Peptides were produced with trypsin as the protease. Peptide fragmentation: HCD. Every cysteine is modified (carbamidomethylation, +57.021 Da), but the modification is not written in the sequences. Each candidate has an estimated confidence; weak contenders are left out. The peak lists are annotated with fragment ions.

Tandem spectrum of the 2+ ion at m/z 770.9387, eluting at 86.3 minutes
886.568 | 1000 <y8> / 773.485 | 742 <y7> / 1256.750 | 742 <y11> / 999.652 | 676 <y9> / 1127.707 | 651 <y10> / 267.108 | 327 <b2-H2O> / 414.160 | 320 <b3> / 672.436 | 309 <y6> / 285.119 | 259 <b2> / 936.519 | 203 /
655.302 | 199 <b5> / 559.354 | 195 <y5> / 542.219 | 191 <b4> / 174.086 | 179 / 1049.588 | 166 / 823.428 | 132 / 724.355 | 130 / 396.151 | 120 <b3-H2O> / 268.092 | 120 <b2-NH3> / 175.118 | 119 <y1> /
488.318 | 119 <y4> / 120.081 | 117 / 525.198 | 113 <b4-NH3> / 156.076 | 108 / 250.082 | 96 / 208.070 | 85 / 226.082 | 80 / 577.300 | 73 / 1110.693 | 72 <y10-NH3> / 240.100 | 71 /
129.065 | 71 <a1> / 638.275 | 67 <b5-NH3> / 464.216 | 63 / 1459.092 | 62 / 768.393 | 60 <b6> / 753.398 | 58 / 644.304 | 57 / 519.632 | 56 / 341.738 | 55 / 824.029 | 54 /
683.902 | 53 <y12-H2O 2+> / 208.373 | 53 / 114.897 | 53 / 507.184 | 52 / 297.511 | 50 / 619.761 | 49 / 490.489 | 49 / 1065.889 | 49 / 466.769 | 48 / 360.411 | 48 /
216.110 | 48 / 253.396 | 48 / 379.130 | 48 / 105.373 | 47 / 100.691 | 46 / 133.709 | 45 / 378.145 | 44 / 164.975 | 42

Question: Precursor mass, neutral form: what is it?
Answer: 1539.863 Da, i.e. (m/z − 1.00728) × 2.

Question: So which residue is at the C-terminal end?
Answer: Residue: arginine (R).

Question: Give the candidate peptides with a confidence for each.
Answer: (ac)-NQEQLLTLASILR, 0.99